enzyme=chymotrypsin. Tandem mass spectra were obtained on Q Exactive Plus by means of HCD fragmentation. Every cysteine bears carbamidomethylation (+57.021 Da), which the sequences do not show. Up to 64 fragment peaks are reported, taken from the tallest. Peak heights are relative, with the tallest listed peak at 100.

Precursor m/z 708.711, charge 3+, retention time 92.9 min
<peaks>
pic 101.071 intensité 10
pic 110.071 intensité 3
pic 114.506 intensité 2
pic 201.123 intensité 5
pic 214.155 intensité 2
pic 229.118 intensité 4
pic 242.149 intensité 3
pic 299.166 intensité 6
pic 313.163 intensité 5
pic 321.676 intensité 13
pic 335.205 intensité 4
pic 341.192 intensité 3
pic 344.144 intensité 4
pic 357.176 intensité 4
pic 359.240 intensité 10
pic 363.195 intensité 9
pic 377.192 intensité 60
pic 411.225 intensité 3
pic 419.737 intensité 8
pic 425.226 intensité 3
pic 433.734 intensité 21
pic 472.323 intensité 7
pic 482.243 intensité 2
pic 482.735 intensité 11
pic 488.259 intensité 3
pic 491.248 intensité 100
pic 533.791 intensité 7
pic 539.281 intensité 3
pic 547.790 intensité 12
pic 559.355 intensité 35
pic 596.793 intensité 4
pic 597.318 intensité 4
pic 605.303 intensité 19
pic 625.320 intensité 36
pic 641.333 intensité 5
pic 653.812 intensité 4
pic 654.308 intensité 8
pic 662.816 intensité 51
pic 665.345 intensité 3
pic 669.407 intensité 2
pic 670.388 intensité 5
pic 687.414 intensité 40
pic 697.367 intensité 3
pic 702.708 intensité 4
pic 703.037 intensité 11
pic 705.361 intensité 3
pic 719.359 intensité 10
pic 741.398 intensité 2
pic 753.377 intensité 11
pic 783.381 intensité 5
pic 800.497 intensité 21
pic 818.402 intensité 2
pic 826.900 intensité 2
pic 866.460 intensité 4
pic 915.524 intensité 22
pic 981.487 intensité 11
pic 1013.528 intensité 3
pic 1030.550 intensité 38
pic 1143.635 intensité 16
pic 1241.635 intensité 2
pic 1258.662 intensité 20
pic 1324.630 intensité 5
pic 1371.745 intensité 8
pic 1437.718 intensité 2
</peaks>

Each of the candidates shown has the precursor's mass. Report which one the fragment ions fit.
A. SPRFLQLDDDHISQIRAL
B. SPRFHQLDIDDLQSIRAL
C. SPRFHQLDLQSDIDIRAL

Answer: B
Compare the matched b and y ions: 11 for A, 28 for B and 18 for C.

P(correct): 0.99
Explained peaks: 491.248 = b8 2+, 377.192 = b6 2+, 662.816 = b11 2+, 687.414 = y6, 1030.550 = y9, 625.320 = b5, 559.355 = y5, 915.524 = y8, 800.497 = y7, 433.734 = b7 2+, 1258.662 = y11, 605.303 = b10 2+, 1143.635 = y10, 547.790 = b9 2+, 482.735 = b8-NH3 2+, 981.487 = b8, 753.377 = b6, 703.037 = precursor-NH3 3+, 101.071 = immonium Q, 359.240 = y3, 719.359 = b12 2+, 1371.745 = y12, 654.308 = b11-NH3 2+, 472.323 = y4, 783.381 = b13 2+, 313.163 = b5 2+, 670.388 = y6-NH3, 201.123 = internal SI, 1324.630 = b11, 344.144 = internal DID, 596.793 = b10-NH3 2+, 702.708 = precursor-H2O 3+, 653.812 = b11-H2O 2+, 866.460 = b7, 229.118 = internal LD, 357.176 = internal QLD, 335.205 = y6-H2O 2+, 1013.528 = y9-NH3, 341.192 = b3, 488.259 = b4, 242.149 = internal QL, 539.281 = b9-NH3 2+, 110.071 = immonium H, 425.226 = b7-NH3 2+, 669.407 = y6-H2O, 1437.718 = b12, 741.398 = y13-H2O 2+, 214.155 = internal QL-CO, 1241.635 = y11-NH3, 826.900 = b14 2+, 482.243 = b8-H2O 2+